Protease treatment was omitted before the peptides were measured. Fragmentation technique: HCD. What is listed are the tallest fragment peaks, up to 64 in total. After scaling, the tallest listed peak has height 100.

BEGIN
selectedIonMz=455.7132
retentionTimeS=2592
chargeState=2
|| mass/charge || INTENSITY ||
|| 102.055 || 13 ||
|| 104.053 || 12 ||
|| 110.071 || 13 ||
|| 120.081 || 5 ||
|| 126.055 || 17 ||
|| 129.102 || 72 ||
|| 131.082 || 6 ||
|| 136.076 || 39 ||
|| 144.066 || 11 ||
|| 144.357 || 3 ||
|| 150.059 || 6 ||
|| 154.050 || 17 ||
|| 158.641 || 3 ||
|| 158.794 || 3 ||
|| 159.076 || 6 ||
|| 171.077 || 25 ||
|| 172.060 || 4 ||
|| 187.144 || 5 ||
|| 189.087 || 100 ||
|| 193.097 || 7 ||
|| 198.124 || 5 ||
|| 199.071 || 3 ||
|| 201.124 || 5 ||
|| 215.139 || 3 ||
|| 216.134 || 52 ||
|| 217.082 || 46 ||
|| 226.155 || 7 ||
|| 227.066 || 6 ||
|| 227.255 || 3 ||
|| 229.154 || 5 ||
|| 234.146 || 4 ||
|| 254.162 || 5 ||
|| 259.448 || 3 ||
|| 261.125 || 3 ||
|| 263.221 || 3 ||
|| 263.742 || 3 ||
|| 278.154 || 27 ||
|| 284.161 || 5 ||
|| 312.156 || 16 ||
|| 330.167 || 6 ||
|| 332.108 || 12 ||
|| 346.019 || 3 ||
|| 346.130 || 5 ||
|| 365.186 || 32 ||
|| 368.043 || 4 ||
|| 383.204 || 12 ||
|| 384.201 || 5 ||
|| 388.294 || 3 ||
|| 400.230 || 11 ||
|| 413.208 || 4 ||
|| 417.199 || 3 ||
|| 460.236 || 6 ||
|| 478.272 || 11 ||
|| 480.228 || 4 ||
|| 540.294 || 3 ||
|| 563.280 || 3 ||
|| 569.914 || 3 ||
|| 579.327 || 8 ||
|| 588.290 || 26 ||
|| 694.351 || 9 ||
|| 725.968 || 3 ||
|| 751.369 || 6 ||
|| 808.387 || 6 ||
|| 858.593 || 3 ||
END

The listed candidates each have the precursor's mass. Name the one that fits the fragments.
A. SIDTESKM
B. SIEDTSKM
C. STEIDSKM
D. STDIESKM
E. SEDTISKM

Candidate E, SEDTISKM.

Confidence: very high
Fragment assignments:
150.059 y(1)
278.154 y(2)
365.186 y(3)
478.272 y(4)
579.327 y(5)
694.351 y(6)
217.082 b(2)
332.108 b(3)
261.125 y(2)-17
199.071 b(2)-18
189.087 a(2)
312.156 internal-DTI-18
330.167 internal-DTI
417.199 internal-DTIS
102.055 Imm-E
104.053 Imm-M